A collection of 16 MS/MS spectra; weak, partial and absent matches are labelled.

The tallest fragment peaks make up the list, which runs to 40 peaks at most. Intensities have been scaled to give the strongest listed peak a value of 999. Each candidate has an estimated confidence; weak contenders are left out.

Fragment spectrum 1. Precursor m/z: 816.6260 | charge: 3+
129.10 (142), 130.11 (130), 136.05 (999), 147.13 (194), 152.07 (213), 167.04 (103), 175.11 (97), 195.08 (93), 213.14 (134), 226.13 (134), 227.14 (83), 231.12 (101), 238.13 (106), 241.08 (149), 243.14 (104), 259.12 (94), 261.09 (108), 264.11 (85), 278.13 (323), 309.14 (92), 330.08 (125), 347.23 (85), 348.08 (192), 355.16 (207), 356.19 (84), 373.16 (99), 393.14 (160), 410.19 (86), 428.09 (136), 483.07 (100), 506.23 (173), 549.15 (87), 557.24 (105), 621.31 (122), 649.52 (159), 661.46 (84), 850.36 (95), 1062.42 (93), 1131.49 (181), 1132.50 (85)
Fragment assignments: y1 = 147.13; y2 = 278.13; y3 = 393.14; y4 = 506.23; y5 = 621.31; y7 = 850.36; b2 = 259.12; b3 = 373.16; y1-H2O = 129.10; y2-NH3 = 261.09; y10-H3PO4 = 1131.49; b2-H2O = 241.08; b3-H2O = 355.16; a2 = 231.12; b4-H2O or y8(2+) = 483.07
Leading candidate: EENQTGPT[+79.9663]TT[+79.9663]PS[+79.9663]DTQDLDMK [25%] or EENQTGPTT[+79.9663]T[+79.9663]PS[+79.9663]DTQDLDMK [15%] or EENQT[+79.9663]GPTTT[+79.9663]PS[+79.9663]DTQDLDMK [10%] or EENQTGPT[+79.9663]T[+79.9663]TPS[+79.9663]DTQDLDMK [5%]

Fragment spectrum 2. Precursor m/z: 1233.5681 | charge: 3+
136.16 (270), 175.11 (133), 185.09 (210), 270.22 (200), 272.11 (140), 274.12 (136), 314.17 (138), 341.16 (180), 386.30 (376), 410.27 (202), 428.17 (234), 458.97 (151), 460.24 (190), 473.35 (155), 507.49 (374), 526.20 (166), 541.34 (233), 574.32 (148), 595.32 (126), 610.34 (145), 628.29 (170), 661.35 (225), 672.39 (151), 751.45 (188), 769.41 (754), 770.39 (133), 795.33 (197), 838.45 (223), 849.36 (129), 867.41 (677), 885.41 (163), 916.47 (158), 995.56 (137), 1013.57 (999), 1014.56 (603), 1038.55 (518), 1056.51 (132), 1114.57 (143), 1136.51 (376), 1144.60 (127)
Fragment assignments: nothing assigned
Leading candidate: unassigned

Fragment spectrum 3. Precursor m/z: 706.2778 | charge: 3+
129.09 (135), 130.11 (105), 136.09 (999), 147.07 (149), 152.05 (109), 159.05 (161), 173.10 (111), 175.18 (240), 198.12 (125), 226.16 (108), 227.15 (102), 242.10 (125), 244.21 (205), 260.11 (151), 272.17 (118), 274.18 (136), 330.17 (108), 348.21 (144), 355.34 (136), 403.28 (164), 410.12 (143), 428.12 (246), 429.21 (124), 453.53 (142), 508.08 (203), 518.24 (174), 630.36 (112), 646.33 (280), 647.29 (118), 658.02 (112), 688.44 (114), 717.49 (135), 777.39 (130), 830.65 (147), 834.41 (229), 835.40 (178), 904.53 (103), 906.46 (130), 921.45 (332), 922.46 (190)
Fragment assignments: y1 = 175.18; y2 = 274.18; y3 = 403.28; y4 = 518.24; y5 = 646.33; y7 = 834.41; y8 = 921.45; b2 = 159.05; b3 = 260.11; b3-H2O = 242.10; b7-H2O = 630.36; y6 or b8 = 777.39; y5 13C = 647.29
Leading candidate: SATLSSTES[+79.9663]T[+79.9663]ASGMQDEVR [20%] or SATLSS[+79.9663]TES[+79.9663]TASGMQDEVR [15%] or SATLSST[+79.9663]ES[+79.9663]TASGMQDEVR [10%] or SATLS[+79.9663]STES[+79.9663]TASGMQDEVR [10%]

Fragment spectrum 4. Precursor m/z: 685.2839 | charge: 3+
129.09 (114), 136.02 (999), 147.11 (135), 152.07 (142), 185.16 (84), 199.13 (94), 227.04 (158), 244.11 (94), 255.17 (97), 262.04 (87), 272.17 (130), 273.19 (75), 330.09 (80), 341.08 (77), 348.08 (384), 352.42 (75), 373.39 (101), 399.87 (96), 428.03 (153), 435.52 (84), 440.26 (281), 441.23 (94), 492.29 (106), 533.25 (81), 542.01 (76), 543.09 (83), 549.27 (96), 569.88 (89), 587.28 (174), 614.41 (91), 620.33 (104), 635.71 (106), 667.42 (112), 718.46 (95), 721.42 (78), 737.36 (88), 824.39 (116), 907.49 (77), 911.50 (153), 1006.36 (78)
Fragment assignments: y1 = 147.11; y2 = 262.04; y4 = 492.29; y5 = 549.27; y7 = 737.36; y8 = 824.39; y9 = 911.50; y1-H2O = 129.09; b2-NH3 = 227.04; b4-H3PO4 = 440.26; b2 or y2-H2O = 244.11; b4-H3PO4 13C = 441.23
Leading candidate: SRLT[+79.9663]PTT[+79.9663]PESSSTGTEDK [60%] or SRLT[+79.9663]PT[+79.9663]TPESSSTGTEDK [15%] or SRLTPT[+79.9663]T[+79.9663]PESSSTGTEDK [10%] or S[+79.9663]RLTPTT[+79.9663]PESSSTGTEDK [5%]

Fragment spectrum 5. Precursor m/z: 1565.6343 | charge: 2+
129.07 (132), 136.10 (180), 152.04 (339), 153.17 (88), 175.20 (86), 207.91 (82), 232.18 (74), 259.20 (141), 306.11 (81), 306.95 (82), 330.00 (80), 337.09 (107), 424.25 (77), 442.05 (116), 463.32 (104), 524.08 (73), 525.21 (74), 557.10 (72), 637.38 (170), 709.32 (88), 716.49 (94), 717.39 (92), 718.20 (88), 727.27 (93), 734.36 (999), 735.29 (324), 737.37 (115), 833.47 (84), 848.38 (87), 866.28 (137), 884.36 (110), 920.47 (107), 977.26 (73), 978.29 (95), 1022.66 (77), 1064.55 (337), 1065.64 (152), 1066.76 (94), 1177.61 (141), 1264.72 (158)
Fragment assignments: nothing assigned
Leading candidate: no peptide assigned

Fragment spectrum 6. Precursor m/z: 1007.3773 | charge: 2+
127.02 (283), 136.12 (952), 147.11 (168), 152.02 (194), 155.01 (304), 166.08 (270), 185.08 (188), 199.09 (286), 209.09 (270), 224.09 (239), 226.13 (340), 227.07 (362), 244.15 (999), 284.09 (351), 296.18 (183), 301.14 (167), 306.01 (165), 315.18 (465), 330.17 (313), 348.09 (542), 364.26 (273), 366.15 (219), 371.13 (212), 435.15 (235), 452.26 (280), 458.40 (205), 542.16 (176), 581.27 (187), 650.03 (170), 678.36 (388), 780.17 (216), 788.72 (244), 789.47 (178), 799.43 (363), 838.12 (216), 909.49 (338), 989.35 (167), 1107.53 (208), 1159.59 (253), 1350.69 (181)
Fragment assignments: nothing assigned
Leading candidate: none found

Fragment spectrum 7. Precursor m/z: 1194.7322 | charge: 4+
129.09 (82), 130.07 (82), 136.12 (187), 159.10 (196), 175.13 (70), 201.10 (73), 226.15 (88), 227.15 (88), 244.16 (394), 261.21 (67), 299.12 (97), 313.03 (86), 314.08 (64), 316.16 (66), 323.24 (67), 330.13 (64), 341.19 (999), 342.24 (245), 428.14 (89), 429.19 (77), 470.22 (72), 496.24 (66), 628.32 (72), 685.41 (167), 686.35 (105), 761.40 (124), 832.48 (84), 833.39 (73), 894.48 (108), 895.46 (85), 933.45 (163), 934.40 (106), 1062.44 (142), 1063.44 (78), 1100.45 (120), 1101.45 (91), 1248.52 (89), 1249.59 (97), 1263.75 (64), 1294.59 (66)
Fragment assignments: nothing assigned
Leading candidate: unknown

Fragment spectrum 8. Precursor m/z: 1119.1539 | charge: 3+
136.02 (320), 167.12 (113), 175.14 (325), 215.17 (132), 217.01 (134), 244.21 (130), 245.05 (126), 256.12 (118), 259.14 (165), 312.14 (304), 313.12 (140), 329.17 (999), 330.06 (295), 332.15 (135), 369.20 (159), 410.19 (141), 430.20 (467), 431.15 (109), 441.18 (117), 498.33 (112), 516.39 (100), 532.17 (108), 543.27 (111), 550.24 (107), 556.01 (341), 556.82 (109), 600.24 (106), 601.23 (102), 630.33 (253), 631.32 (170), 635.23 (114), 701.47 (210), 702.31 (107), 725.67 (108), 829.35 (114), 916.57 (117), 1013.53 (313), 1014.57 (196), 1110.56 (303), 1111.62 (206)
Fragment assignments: nothing assigned
Leading candidate: unknown

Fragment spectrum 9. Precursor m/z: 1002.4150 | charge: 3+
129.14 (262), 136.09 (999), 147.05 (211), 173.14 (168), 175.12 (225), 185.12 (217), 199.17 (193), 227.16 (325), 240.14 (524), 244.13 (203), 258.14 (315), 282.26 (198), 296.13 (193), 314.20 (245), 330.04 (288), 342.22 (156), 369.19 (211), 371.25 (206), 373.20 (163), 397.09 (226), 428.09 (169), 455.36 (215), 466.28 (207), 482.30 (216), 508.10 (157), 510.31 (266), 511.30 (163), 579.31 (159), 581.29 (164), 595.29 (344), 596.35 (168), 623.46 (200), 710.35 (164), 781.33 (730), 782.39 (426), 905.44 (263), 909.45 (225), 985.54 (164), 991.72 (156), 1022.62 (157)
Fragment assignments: nothing assigned
Leading candidate: not identified

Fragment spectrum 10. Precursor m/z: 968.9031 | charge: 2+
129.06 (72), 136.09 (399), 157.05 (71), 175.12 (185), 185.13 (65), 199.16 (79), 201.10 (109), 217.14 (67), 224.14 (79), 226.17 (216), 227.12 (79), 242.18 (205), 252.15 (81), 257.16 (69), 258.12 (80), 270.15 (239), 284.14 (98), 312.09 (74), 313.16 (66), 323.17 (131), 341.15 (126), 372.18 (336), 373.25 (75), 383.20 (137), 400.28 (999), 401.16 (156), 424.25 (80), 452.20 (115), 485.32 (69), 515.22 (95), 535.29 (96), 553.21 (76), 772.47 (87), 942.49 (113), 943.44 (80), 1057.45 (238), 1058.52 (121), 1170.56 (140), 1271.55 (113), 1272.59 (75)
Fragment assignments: y1 = 175.12; y3 = 400.28; y4 = 515.22; y7 = 772.47; y3-NH3 = 383.20; y9-H3PO4 = 942.49; y10-H3PO4 = 1057.45; y11-H3PO4 = 1170.56; y12-H3PO4 = 1271.55; b2-H3PO4 = 157.05; b3-H3PO4 = 270.15; b4-H3PO4 = 341.15; y3 13C = 401.16; y9-H3PO4 13C = 943.44; y10-H3PO4 13C = 1058.52; y12-H3PO4 13C = 1272.59
Leading candidate: SS[+79.9663]LAETLDS[+79.9663]TGSLDPQR [30%] or SS[+79.9663]LAETLDST[+79.9663]GSLDPQR [25%] or S[+79.9663]SLAETLDS[+79.9663]TGSLDPQR [15%] or S[+79.9663]SLAETLDST[+79.9663]GSLDPQR [15%]

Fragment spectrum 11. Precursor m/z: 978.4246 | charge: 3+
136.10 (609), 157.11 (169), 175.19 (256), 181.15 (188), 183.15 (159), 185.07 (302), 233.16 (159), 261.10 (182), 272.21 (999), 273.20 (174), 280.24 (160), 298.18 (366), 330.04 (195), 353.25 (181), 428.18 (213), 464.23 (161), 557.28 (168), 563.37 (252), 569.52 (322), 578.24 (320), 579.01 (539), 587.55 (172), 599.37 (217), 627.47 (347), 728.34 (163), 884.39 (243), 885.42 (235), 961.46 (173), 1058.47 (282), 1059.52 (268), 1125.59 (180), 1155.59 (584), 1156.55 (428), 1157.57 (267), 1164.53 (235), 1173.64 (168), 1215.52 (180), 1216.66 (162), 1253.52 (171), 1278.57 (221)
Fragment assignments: nothing assigned
Leading candidate: none found

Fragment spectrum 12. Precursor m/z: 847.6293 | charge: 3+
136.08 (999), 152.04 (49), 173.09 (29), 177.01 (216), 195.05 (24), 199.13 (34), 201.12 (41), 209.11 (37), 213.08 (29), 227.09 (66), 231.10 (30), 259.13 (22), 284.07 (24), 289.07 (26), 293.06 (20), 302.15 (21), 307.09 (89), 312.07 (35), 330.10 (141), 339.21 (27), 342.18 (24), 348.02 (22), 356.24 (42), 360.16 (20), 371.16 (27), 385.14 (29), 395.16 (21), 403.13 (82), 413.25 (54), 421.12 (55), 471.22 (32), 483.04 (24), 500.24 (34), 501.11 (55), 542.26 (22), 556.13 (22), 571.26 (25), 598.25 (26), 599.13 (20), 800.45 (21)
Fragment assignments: nothing assigned
Leading candidate: unassigned

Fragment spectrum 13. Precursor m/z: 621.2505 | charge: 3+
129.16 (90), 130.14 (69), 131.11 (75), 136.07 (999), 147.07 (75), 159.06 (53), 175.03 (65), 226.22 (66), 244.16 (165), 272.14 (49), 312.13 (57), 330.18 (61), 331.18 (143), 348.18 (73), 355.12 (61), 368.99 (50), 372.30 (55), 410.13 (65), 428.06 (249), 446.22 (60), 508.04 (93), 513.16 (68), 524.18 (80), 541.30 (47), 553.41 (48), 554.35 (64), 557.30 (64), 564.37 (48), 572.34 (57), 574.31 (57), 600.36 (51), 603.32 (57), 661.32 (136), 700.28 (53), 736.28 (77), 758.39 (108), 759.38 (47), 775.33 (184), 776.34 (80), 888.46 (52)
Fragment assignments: y1 = 147.07; y2 = 244.16; y3 = 331.18; y4 = 446.22; y5 = 574.31; y6 = 661.32; y7 = 775.33; y8 = 888.46; b2 = 159.06; y1-H2O = 129.16; y2-H2O = 226.22; y5-NH3 = 557.30; y7-NH3 = 758.39; a2 = 131.11; y7-NH3 13C = 759.38; y7 13C = 776.34
Leading candidate: SASS[+79.9663]DTSEELNSQDSPK [30%] or SAS[+79.9663]SDTSEELNSQDSPK [25%] or SASSDTS[+79.9663]EELNSQDSPK [25%] or SASSDT[+79.9663]SEELNSQDSPK [15%]

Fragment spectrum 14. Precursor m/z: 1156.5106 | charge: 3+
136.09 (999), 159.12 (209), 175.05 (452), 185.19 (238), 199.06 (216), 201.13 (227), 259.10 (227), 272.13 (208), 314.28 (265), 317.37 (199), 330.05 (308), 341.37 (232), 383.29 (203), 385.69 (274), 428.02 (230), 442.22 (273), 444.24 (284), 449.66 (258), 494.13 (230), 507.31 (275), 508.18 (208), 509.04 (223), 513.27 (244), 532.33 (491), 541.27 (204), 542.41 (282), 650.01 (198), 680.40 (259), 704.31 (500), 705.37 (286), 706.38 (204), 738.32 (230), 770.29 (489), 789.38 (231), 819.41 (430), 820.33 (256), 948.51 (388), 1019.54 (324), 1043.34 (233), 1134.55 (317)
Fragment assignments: nothing assigned
Leading candidate: unknown

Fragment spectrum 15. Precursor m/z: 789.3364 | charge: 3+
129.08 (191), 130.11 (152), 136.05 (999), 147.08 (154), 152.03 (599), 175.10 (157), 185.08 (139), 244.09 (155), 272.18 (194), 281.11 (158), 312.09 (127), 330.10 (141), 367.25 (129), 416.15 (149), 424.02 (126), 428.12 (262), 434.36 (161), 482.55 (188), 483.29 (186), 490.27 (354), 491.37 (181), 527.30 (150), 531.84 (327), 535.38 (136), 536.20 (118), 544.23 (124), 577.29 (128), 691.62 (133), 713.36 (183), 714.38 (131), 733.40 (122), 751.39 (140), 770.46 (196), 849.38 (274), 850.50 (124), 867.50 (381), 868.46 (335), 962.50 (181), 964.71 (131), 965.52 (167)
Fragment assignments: nothing assigned
Leading candidate: not identified

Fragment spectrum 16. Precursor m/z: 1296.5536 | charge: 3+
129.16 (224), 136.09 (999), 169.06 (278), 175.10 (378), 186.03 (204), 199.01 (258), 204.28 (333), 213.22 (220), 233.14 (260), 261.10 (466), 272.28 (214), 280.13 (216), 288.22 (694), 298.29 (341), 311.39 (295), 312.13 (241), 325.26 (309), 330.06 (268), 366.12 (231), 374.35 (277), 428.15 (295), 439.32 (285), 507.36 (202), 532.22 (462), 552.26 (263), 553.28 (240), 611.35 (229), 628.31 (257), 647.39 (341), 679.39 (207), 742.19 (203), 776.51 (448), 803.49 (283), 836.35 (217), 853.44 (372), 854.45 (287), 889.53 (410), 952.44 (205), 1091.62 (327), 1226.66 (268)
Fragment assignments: nothing assigned
Leading candidate: not identified

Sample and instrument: Sample origin: Mus musculus. Mass spectrometer: Orbitrap Fusion Lumos. Fragment tolerance: 0.5 m/z.